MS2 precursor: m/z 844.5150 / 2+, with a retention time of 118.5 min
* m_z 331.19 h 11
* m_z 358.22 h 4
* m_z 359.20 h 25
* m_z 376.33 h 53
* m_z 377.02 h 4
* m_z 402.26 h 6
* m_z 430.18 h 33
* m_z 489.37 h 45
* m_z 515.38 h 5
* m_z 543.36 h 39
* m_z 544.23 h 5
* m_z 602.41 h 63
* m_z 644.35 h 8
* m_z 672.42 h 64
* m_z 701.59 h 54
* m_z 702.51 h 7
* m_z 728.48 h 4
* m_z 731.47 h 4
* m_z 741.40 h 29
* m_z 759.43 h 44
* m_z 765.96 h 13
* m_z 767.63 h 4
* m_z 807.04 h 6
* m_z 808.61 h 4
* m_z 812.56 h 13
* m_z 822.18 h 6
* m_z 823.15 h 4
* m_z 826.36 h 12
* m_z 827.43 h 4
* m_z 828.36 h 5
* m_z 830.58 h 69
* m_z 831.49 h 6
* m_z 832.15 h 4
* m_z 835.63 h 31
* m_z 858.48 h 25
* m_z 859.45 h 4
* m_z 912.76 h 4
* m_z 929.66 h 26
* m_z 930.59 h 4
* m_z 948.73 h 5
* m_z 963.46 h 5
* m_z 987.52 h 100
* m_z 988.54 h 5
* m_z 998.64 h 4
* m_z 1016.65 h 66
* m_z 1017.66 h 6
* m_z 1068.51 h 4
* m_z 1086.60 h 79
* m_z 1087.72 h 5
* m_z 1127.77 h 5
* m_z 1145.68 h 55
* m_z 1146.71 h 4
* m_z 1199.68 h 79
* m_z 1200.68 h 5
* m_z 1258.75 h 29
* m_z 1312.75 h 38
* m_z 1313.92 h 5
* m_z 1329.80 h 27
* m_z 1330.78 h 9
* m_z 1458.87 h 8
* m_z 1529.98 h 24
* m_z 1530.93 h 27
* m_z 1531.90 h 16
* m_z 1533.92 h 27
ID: [TMT6plex]-EALESVEVLIK[TMT6plex] (high, 99%)
PTMs: a TMT 6/10/11-plex tag on the N-terminus and a TMT 6/10/11-plex tag on K11
Calculated mass: 1687.0173 Da
Explained intensity: 87%
Bond coverage: 10 of 10
From protein: Cytoskeleton-associated protein 5 (CKAP5, Q14008)
Position in protein: 298-308
Organism: Homo sapiens
Measured neutral mass: 1687.015 Da
Residues the ladder does not order: none
Identified fragments: 987.52 = b7, 1086.60 = b8, 1199.68 = b9, 830.58 = y5, 1016.65 = y7, 672.42 = b4, 602.41 = y3, 1145.68 = y8, 701.59 = y4, 376.33 = y1, 489.37 = y2, 759.43 = b5, 543.36 = b3, 1312.75 = b10, 430.18 = b2, 835.63 = p-H2O++, 1258.75 = y9, 741.40 = b5-H2O, 1329.80 = y10, 929.66 = y6, 858.48 = b6, 359.20 = b1, 812.56 = y5-H2O, 331.19 = a1, 1330.78 = y10 13C, 644.35 = a4, 702.51 = y4 13C, 1017.66 = y7 13C, 831.49 = y5 13C, 402.26 = a2, 515.38 = a3, 1313.92 = b10 13C, 988.54 = b7 13C, 544.23 = b3 13C, 1087.72 = b8 13C, 1200.68 = b9 13C, 1127.77 = y8-H2O, 731.47 = a5, 998.64 = y7-H2O, 1146.71 = y8 13C, 1068.51 = b8-H2O, 930.59 = y6 13C, 358.22 = y1-H2O, 859.45 = b6 13C

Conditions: Organism: Homo sapiens. Recorded for this sample: fraction: 2. The enzyme used for digestion was trypsin. Which instrument and fragmentation? Orbitrap Fusion Lumos and CID. Fragment m/z values are accurate only to about 0.5.